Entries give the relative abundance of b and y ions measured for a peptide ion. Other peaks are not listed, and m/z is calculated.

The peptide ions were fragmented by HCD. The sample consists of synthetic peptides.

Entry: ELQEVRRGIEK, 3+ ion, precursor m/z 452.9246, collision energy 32
> [614.362, 0.33] y10++
> [605.831, 0.65] b10++
> [557.820, 1.00] y9++
> [541.309, 0.19] b9++
> [484.767, 0.18] b8++
> [456.257, 0.01] b7++
> [446.261, 0.02] y4
> [429.269, 0.22] y7++
> [379.735, 0.03] y6++
> [301.685, 0.02] y5++
> [276.155, 0.02] y2
> [243.134, 0.03] b2
> [147.113, 0.22] y1

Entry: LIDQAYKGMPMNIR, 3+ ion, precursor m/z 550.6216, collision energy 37
> [1180.597, 0.11] y10
> [1109.559, 0.23] y9
> [946.496, 0.44] y8
> [889.478, 0.06] b8
> [818.401, 1.00] y7
> [768.887, 0.05] y13++
> [761.380, 0.16] y6
> [712.345, 0.12] y12++
> [654.831, 0.03] y11++
> [630.339, 0.80] y5
> [590.802, 0.05] y10++
> [555.283, 0.04] y9++
> [533.286, 0.17] y4
> [473.752, 0.09] y8++
> [402.246, 0.06] y3
> [315.673, 0.08] y5++
> [288.203, 0.05] y2
> [227.175, 0.10] b2
> [175.119, 0.19] y1

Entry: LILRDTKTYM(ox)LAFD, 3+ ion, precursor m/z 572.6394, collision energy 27
> [840.530, 0.05] b7
> [791.937, 0.27] b13++
> [745.371, 0.07] y12++
> [718.403, 0.86] b12++
> [712.435, 0.16] b6
> [682.884, 0.68] b11++
> [626.342, 0.50] b10++
> [611.388, 0.08] b5
> [496.361, 0.06] b4
> [352.150, 0.04] y3
> [281.113, 0.89] y2
> [227.175, 0.24] b2
> [134.045, 1.00] y1

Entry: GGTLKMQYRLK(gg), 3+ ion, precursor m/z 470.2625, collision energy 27
> [952.503, 0.04] y6
> [821.463, 0.04] y5
> [693.404, 0.04] y4
> [676.379, 0.18] y10++
> [647.869, 1.00] y9++
> [597.345, 0.07] y8++
> [588.317, 0.04] b6
> [574.816, 0.06] b10++
> [540.803, 0.07] y7++
> [518.274, 0.08] b9++
> [457.277, 0.02] b5
> [329.182, 0.03] b4
> [261.156, 0.04] y1
> [216.098, 0.09] b3
> [131.081, 0.02] y1++
> [115.050, 0.21] b2

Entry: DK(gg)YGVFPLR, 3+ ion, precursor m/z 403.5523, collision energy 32
> [851.477, 0.02] y7
> [688.414, 0.08] y6
> [677.325, 0.13] b5
> [631.393, 0.03] y5
> [578.257, 0.08] b4
> [532.324, 0.40] y4
> [521.235, 0.05] b3
> [385.256, 1.00] y3
> [358.172, 0.07] b2
> [288.203, 0.16] y2
> [266.666, 0.06] y4++
> [193.132, 0.16] y3++
> [175.119, 0.36] y1

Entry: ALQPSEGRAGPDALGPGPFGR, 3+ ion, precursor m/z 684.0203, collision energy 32
> [1140.580, 0.01] y12
> [933.466, 0.05] y19++
> [871.478, 0.08] y9
> [869.437, 1.00] y18++
> [820.911, 0.06] y17++
> [800.441, 0.02] y8
> [712.873, 0.06] y15++
> [687.357, 0.08] y7
> [684.363, 0.08] y14++
> [630.336, 0.06] y6
> [533.283, 0.03] y5
> [476.262, 0.01] y4
> [315.672, 0.02] y6++
> [313.187, 0.04] b3
> [185.128, 0.07] b2
> [175.119, 0.02] y1

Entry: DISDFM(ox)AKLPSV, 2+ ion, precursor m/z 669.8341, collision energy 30
> [1221.582, 0.02] b11
> [1110.550, 0.17] y10
> [1037.497, 0.35] b9
> [1023.518, 0.05] y9
> [924.413, 0.07] b8
> [908.491, 0.10] y8
> [796.318, 0.08] b7
> [761.423, 0.15] y7
> [725.281, 0.07] b6
> [614.387, 0.16] y6
> [578.246, 0.06] b5
> [567.779, 0.01] b10++
> [555.779, 0.03] y10++
> [543.350, 0.14] y5
> [462.710, 0.01] b8++
> [454.749, 0.12] y8++
> [431.177, 0.08] b4
> [415.255, 0.11] y4
> [316.150, 0.07] b3
> [302.171, 1.00] y3
> [229.118, 0.38] b2
> [205.118, 0.12] y2
> [118.086, 0.06] y1

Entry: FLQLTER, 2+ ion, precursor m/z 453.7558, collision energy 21
> [759.436, 0.08] y6
> [646.352, 1.00] y5
> [518.293, 0.41] y4
> [502.302, 0.03] b4
> [405.209, 0.20] y3
> [389.218, 0.19] b3
> [380.222, 0.09] y6++
> [323.680, 0.18] y5++
> [304.162, 0.04] y2
> [261.160, 0.46] b2
> [175.119, 0.04] y1

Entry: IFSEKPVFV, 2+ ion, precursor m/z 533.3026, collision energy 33
> [952.514, 0.41] y8
> [948.519, 0.09] b8
> [805.445, 0.92] y7
> [801.451, 0.23] b7
> [718.413, 0.08] y6
> [702.382, 0.05] b6
> [605.329, 0.04] b5
> [589.371, 0.27] y5
> [477.234, 0.04] b4
> [461.276, 1.00] y4
> [364.223, 0.02] y3
> [348.192, 0.05] b3
> [265.155, 0.59] y2
> [261.160, 0.41] b2
> [118.086, 0.24] y1

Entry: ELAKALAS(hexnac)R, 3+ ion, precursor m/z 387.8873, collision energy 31
> [720.389, 0.32] y5
> [649.352, 0.10] y4
> [536.267, 0.34] y3
> [513.303, 0.10] b5
> [243.134, 0.82] b2
> [175.119, 1.00] y1